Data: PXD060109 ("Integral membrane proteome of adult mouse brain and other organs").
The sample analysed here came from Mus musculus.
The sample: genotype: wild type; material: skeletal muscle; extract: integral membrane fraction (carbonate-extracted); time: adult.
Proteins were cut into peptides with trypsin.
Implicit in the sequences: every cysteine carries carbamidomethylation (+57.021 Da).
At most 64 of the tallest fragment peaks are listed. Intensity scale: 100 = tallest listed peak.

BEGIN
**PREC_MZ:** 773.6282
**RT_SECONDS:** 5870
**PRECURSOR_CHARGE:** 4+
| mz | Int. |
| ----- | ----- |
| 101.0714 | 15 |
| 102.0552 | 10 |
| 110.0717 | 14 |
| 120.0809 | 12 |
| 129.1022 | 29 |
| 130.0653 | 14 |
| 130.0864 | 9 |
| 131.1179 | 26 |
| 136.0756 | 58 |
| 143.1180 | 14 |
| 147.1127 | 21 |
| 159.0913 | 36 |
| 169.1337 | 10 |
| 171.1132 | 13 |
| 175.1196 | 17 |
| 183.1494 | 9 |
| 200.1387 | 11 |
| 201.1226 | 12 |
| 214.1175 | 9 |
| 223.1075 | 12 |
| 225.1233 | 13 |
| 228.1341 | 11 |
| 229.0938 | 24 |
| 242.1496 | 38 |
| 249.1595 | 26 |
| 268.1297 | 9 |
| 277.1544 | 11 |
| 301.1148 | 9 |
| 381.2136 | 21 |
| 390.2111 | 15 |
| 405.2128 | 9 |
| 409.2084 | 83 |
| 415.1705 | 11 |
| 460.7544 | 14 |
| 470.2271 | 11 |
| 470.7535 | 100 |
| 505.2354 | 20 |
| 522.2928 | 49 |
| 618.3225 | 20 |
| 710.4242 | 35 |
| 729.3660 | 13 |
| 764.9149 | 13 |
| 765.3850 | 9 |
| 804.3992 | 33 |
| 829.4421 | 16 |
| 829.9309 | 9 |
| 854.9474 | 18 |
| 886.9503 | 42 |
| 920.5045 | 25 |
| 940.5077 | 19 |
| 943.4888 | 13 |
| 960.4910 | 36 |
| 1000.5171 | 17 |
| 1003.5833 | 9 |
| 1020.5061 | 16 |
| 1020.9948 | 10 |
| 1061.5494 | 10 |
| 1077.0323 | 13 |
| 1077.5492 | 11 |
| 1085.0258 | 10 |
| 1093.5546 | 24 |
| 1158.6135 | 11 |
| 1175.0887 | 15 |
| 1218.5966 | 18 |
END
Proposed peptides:
- IQNNWSYGENIDEELKTHPM[Oxidation]LRPYK (near certain, 99%)
Mods: oxidation on M20 | Cleavages seen: 13 of 24 | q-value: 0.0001 | Protein's organism: Mus musculus | Order not shown by the fragments: I1-Q2, G8-E9, E14-K16, T17-H18, P19-Y24
Annotated peaks:
* 101.0714 = imm(Q)
* 102.0552 = imm(E)
* 110.0717 = imm(H)
* 129.1022 = y1-H2O
* 130.0864 = y1-NH3
* 136.0756 = imm(Y)
* 147.1127 = y1
* 159.0913 = imm(W)
* 225.1233 = b2-NH3
* 242.1496 = b2
* 301.1148 = int. GEN
* 415.1705 = int. NNW
* 460.7544 = y7 2+
* 470.2271 = b4
* 729.3660 = y18 3+
* 764.9149 = y12 2+
* 829.4421 = y13 2+
* 886.9503 = y14 2+
* 920.5045 = y7
* 943.4888 = y15 2+
* 1000.5171 = y16 2+
* 1061.5494 = y18-CH4SO 2+
* 1085.0258 = y18-NH3 2+
* 1093.5546 = y18 2+
* 1158.6135 = y9
* 1175.0887 = y19 2+
* 1218.5966 = y20 2+